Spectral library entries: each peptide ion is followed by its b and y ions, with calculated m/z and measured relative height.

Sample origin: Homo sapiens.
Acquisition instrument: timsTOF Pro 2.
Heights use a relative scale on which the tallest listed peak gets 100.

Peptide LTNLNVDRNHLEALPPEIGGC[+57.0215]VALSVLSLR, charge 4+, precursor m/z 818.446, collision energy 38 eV
375.235 83 y3
488.319 82 y4
559.324 100 y10 2+
587.388 47 y5
589.307 42 b10 2+
674.420 80 y6
710.371 100 b12 2+
745.889 57 b13 2+
787.504 29 y7
802.431 71 b14 2+
858.541 53 y8
957.609 75 y9
964.005 57 b17 2+
991.043 34 y19 2+
1020.547 46 b18 2+
1040.548 55 b9
1231.683 17 y12
1344.767 16 y13

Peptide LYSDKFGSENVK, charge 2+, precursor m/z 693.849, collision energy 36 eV
246.181 25 y2
277.155 49 b2
360.224 12 y3
364.187 46 b3
576.299 12 y5
607.309 27 b5
633.320 93 y6
780.389 12 y7
1110.543 55 y10
1141.516 80 b10
1240.584 100 b11
1273.606 12 y11

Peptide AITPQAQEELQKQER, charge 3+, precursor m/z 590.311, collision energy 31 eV
286.176 60 b3
304.162 22 y2
401.233 81 y6 2+
432.220 71 y3
465.754 41 y7 2+
511.287 96 b5
530.275 47 y8 2+
560.315 41 y4
582.325 12 b6
594.304 27 y9 2+
629.823 48 y10 2+
669.357 50 b12 2+
688.374 24 y5
693.852 84 y11 2+
742.379 100 y12 2+
792.902 42 y13 2+
801.458 28 y6
839.426 27 b8
930.500 58 y7
1059.543 25 y8
1187.601 11 y9
1258.639 22 y10

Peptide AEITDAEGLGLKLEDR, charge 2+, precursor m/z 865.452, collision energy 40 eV
290.146 31 y2
314.171 13 b3
415.219 100 b4
419.188 36 y3
530.246 59 b5
532.273 55 y4
601.283 71 b6
660.367 15 y5
773.452 13 y6
830.473 45 y7
943.557 38 y8
957.452 32 b10
1000.579 70 y9
1129.621 26 y10
1198.631 25 b12
1200.658 76 y11
1315.685 39 y12
1416.733 23 y13
1440.758 11 b14
1555.785 23 b15

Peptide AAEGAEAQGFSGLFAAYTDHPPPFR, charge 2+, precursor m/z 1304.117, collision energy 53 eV
272.124 100 b3
419.240 44 y3
516.293 46 y4
613.346 98 y5
728.321 48 b8
932.411 65 b10
1129.542 22 y9
1200.580 19 y10
1478.691 46 b16
1588.791 41 y14

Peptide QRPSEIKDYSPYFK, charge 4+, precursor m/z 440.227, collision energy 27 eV
294.181 36 y2
457.245 43 y3
469.252 53 b4
477.754 58 b8 2+
524.261 26 y8 2+
554.297 25 y4
559.285 60 b9 2+
598.294 94 b5
711.378 100 b6
737.367 39 y12 2+
804.393 33 y6
839.473 53 b7

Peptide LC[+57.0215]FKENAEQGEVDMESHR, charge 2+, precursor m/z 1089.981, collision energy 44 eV
421.190 35 b3
528.253 51 y4
659.293 29 y5
678.328 43 b5
774.320 100 y6
792.371 54 b6
1316.554 12 y11

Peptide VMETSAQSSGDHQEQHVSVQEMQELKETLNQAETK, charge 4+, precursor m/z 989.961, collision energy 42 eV
461.206 15 b4
576.299 13 y5
581.309 86 y10 2+
619.276 95 b6
637.851 100 y11 2+
690.342 25 y6
747.334 30 b7
831.922 54 y14 2+
904.473 15 y8
1033.516 32 y9
1103.057 59 y19 2+
1161.611 47 y10
1342.072 13 b24 2+
1398.614 35 b25 2+
1490.209 32 y25 2+
1518.720 81 y26 2+

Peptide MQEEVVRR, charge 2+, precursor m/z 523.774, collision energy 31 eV
331.220 83 y2
389.149 76 b3
430.288 90 y3
518.192 26 b4
529.357 100 y4
658.399 22 y5
787.442 84 y6
872.429 36 b7

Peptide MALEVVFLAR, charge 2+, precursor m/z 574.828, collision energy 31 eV
316.169 35 b3
359.240 29 y3
445.212 41 b4
506.309 8 y4
544.280 40 b5
605.377 46 y5
704.445 100 y6
833.488 20 y7
946.572 35 y8
1017.609 13 y9

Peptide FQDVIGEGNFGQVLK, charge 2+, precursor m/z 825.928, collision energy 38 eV
276.134 40 b2
359.265 49 y3
391.161 100 b3
487.324 16 y4
490.230 89 b4
544.345 36 y5
603.314 67 b5
805.457 11 y7
862.478 40 y8
991.521 46 y9
1048.542 100 y10
1107.510 47 b10
1161.626 52 y11
1260.695 46 y12
1292.591 56 b12
1375.722 31 y13

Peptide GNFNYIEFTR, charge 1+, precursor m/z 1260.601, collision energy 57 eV
423.235 100 y3
552.278 18 y4
596.246 91 b5
665.362 65 y5
709.330 15 b6
838.373 18 b7

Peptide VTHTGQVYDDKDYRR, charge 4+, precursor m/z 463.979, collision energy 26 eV
247.645 31 y3 2+
338.182 100 b3
369.206 88 y5 2+
426.720 60 y6 2+
439.230 23 b4
484.233 76 y7 2+
494.283 56 y3
565.765 49 y8 2+
615.299 58 y9 2+
624.310 57 b6
707.839 27 y11 2+
723.378 27 b7